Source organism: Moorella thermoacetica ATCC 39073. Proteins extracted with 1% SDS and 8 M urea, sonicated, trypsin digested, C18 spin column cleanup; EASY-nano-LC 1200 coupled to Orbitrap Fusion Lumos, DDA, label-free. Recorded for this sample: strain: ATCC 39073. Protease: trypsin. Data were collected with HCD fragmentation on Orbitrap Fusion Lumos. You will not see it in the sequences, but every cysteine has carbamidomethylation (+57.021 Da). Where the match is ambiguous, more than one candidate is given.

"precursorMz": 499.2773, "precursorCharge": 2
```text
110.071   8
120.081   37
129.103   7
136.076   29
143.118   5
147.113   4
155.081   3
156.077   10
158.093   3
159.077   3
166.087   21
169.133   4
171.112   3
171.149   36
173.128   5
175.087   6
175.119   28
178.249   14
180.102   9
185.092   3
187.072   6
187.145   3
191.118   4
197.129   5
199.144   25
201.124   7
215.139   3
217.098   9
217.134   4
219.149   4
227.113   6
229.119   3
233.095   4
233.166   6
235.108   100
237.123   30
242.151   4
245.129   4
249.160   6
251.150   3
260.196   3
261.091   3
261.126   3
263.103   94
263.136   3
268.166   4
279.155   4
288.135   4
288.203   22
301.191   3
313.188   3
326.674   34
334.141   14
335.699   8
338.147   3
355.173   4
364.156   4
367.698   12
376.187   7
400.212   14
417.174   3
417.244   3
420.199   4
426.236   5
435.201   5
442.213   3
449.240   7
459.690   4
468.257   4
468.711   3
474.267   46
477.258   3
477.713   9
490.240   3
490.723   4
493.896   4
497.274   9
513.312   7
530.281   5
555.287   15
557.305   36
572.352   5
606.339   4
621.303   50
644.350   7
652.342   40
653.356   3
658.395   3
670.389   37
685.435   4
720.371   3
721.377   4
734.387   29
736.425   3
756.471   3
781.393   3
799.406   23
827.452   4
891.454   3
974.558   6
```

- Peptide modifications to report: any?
  Nope.

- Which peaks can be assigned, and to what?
  y1 156.08; y2 227.11; y3 355.17; y4 468.26; y5 555.29; y6 652.34; y6 2+ 326.67; y7 799.41; y7 2+ 400.21; b2 199.14; y3-NH3 338.15; y7-H2O 781.39; a2 171.15; internal LQA 313.19; internal PSLQ 426.24; internal PSLQA 497.27; H immonium 110.07; F immonium 120.08

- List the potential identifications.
  VVFPSLQAH
Confidence: near certain